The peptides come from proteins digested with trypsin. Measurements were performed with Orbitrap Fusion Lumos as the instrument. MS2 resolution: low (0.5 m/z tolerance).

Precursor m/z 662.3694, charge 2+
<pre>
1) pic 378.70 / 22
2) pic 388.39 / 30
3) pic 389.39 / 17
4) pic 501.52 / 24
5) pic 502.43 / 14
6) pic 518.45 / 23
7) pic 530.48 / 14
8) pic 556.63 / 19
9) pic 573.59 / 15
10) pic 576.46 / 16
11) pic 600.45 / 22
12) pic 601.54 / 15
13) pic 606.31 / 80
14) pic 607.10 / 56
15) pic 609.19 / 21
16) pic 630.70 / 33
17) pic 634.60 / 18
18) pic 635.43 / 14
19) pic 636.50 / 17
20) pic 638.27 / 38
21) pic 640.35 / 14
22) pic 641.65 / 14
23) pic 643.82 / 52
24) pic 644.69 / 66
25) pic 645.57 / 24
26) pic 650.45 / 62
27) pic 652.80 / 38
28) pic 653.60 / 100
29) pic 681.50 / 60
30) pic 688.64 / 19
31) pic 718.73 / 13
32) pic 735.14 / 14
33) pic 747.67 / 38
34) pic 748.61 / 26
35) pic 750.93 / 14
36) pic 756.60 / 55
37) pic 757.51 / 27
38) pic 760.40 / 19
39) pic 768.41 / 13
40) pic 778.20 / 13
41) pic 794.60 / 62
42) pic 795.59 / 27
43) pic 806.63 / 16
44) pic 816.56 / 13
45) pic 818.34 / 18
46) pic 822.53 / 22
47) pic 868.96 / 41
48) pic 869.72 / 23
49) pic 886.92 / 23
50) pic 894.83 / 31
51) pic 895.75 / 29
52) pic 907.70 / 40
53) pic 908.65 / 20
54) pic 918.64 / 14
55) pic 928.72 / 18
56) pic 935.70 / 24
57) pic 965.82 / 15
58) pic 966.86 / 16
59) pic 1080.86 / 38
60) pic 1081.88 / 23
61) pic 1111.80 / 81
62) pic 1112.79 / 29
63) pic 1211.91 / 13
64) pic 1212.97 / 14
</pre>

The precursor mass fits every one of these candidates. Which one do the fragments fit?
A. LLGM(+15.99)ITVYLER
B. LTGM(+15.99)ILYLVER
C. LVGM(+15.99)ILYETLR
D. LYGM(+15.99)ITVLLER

Answer: C
b and y ions with a match: 3 for A, 2 for B, 12 for C and 4 for D.

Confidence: 99%
Explained peaks:
y4: 518.45
y5: 681.50
y6: 794.60
y7: 907.70
y9: 1111.80
y9++: 556.63
y10++: 606.31
b5: 530.48
b7: 806.63
b8: 935.70
y3 or a4: 389.39
precursor-H2O++: 653.60
y6 isotope: 795.59
y7 isotope: 908.65
y9 isotope: 1112.79